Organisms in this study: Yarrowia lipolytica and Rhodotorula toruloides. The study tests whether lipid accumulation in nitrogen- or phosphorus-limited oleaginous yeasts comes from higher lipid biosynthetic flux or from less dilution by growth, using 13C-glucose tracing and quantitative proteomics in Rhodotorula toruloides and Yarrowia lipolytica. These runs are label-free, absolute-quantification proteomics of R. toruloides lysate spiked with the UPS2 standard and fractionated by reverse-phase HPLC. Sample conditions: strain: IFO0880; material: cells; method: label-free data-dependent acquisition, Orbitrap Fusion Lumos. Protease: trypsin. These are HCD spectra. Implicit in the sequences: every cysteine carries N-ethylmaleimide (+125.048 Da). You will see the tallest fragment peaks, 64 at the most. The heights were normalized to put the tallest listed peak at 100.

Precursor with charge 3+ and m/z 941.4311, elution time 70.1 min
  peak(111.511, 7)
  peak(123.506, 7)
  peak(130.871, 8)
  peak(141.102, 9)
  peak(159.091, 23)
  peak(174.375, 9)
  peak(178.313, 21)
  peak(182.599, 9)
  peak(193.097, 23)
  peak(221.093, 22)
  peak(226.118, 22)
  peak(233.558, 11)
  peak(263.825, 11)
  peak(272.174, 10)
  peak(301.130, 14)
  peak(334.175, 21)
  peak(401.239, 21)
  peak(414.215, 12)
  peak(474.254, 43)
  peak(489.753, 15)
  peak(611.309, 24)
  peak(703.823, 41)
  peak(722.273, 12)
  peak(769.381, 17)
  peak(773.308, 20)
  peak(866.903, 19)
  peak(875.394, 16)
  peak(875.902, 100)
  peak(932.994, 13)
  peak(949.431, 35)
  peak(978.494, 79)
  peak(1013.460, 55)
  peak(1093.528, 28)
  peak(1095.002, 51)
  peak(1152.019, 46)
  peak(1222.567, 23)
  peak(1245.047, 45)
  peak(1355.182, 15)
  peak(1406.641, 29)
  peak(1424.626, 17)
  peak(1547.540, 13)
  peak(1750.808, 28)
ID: GYIWNYGAFPQTW(+15.99)EDPAAQHPETK (prob. 0.90)
PTMs: oxidation on W13 | Theoretical neutral mass: 2821.2772 Da | Mass error: -2.0 ppm | Observed mass: 2821.271 Da
Ions assigned: 875.902 [y15++]; 978.494 [y9+]; 1013.460 [y18++]; 1095.002 [y19++]; 1152.019 [y20++]; 1245.047 [y21++]; 474.254 [y4+]; 703.823 [y12-H2O++]; 949.431 [y16++]; 1406.641 [y12-H2O+]; 1750.808 [y15+]; 1093.528 [y10+]; 611.309 [y5+]; 1222.567 [y11+]; 159.091 [imm W]; 193.097 [a2+]; 226.118 [internal-PQ]; 221.093 [b2+]; 334.175 [b3+]; 773.308 [internal-PQTW(+15.99)ED]; 866.903 [y15-H2O++]; 1424.626 [y12+]; 489.753 [y9++]; 301.130 [internal-WN]; 414.215 [internal-IWN]